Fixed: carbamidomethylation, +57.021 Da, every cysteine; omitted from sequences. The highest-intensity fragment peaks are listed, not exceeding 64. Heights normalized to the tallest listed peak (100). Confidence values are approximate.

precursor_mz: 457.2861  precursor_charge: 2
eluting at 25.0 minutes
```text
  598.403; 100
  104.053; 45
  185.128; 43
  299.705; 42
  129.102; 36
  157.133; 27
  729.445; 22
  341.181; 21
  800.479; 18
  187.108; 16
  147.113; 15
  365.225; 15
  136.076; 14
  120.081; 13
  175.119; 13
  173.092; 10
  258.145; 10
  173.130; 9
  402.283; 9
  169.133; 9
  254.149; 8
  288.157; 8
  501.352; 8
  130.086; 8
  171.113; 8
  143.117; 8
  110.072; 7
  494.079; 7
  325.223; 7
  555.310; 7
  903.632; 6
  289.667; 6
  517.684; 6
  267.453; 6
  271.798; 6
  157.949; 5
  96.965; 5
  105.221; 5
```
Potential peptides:
1. LAMPVKVR, probability 0.99
Mods: none
Formula: C41H76N12O9S
Calculated monoisotopic mass: 912.5579 Da
Precursor error: -0.3 ppm
Explained intensity: 57%
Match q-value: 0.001
Stretches of unproven order: K6-V7
Annotated peaks:
immonium M	104.053
a2	157.133
y1	175.119
b2	185.128
y5^2+	299.705
int. PVK	325.223
y6^2+	365.225
y3	402.283
y4	501.352
y5	598.403
y6	729.445
y7	800.479

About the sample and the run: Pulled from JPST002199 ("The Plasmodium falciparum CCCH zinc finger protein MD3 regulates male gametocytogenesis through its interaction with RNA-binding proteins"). The study asks how the CCCH zinc finger protein MD3 controls male gametocyte development in Plasmodium falciparum. Proximity labelling (BioID) of MD3 in gametocytes, followed by mass spectrometry of the biotinylated proteins, was used to map its interaction network. Recorded for this sample: organism: Plasmodium falciparum. Cleaved with trypsin. Fragmentation mode: HCD.